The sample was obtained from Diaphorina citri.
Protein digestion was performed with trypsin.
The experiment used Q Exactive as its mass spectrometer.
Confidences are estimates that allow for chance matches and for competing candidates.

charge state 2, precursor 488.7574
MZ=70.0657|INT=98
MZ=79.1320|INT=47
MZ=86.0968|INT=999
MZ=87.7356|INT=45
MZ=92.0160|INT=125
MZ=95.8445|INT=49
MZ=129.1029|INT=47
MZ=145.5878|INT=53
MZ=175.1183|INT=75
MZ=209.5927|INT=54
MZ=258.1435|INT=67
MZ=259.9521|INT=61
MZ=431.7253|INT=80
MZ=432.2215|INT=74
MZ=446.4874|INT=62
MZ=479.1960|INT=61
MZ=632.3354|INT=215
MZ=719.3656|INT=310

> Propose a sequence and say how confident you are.
SGLSSIQER (prob. 99%)

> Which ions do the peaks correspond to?
86.0968: immonium L/I, 175.1183: y(1), 258.1435: b(3), 432.2215: y(3), 632.3354: y(5), 719.3656: y(6)

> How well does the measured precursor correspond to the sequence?
Calc. m/z 488.7565, error +1.8 ppm.

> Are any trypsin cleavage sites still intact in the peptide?
Zero missed sites.